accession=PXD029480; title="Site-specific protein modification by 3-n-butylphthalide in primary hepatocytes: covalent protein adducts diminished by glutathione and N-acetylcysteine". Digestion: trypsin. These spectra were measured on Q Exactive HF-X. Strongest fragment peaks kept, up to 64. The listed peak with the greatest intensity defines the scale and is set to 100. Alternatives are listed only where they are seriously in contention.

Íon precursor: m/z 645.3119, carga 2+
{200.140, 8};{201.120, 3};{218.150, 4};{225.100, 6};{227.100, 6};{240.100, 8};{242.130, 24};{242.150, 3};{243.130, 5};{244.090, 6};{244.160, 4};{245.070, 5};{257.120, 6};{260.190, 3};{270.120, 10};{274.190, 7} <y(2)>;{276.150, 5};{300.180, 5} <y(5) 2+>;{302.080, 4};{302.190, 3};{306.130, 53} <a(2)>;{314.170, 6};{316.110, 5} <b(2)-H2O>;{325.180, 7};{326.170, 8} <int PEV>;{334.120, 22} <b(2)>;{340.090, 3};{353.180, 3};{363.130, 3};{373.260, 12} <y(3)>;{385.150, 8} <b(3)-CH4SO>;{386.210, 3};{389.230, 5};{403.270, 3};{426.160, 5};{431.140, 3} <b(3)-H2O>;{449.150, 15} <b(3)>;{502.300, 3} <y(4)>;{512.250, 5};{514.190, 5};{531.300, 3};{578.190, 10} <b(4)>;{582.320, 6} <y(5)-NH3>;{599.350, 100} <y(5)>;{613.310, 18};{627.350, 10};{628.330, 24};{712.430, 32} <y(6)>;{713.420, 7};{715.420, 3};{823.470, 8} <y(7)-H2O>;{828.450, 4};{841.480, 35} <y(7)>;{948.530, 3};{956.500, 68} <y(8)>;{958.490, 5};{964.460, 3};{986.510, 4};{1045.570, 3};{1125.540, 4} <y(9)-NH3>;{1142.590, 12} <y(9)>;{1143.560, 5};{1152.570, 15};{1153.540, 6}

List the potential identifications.
M(ox)WDELPEVVR
Confidence: very high, 99%

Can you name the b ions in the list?
b2, b3 and b4.

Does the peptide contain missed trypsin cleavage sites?
No missed sites.